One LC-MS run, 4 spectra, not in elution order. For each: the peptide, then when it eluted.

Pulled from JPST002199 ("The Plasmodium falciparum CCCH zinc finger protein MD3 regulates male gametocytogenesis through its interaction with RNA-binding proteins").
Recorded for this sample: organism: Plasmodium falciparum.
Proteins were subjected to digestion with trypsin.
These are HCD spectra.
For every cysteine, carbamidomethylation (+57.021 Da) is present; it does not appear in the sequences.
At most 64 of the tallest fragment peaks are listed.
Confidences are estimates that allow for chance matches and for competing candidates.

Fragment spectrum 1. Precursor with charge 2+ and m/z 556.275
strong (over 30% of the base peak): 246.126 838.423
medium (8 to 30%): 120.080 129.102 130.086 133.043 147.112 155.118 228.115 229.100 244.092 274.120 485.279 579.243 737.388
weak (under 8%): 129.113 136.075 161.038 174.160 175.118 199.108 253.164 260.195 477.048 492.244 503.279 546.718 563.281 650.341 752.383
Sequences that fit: {"CLTSFENIK": "99%"}
Fragment matches: 147.112 (y1) | 260.195 (y2) | 503.279 (y4) | 650.341 (y5) | 838.423 (y7) | 274.120 (b2) | 129.102 (y1-18) | 130.086 (y1-17) | 133.043 (a1) | 246.126 (a2) | 244.092 (internal EN) | 120.080 (immonium F)
Retention time: 28.3 min

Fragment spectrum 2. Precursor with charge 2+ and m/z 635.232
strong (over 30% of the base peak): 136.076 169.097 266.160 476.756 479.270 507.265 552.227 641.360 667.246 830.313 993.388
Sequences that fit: {"EM(+15.99)YYDDMMR": "99%"}
Fragment matches: 552.227 (y4) | 667.246 (y5) | 830.313 (y6) | 993.388 (y7) | 136.076 (immonium Y)
Retention time: 25.4 min

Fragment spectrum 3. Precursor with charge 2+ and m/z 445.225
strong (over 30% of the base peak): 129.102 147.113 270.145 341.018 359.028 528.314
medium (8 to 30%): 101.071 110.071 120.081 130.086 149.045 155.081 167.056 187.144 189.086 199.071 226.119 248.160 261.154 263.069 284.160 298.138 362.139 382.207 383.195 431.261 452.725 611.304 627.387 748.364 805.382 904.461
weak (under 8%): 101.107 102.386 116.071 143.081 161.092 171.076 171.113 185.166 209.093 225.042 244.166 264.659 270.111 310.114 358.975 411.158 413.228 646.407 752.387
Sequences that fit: {"M(+15.99)DVPGLNK": "99%"}
Fragment matches: 147.113 (y1) | 261.154 (y2) | 431.261 (y4) | 528.314 (y5) | 264.659 (y5^2+) | 627.387 (y6) | 263.069 (b2) | 362.139 (b3) | 129.102 (y1-18) | 130.086 (y1-17) | 199.071 (b2-64) | 298.138 (b3-64) | 413.228 (prec-64^2+) | 382.207 (internal PGLN) | 101.107 (immonium K)
Retention time: 20.4 min

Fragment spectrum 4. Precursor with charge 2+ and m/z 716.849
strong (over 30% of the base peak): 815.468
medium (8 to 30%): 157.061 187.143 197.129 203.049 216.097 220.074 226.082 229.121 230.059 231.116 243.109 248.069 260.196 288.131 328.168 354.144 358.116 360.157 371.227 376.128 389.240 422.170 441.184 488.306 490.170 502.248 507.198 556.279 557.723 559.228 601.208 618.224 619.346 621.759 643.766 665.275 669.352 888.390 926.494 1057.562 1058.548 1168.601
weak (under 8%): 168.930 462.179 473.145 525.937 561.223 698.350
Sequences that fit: {"CSQNQPVMVELK": "99%"}
Fragment matches: 260.196 (y2) | 389.240 (y3) | 488.306 (y4) | 619.346 (y5) | 815.468 (y7) | 1057.562 (y9) | 248.069 (b2) | 376.128 (b3) | 490.170 (b4) | 618.224 (b5) | 371.227 (y3-18) | 926.494 (y8-17) | 1168.601 (y10-17) | 230.059 (b2-18) | 358.116 (b3-18) | 473.145 (b4-17) | 220.074 (a2) | 462.179 (a4) | 197.129 (internal PV) | 216.097 (internal SQ) | 229.121 (internal VE) | 231.116 (internal VM) | 243.109 (internal QN) | 328.168 (internal PVM) | 360.157 (internal MVE) | 556.279 (internal PVMVE) | 1058.548 (y9 13C)
Retention time: 27.6 min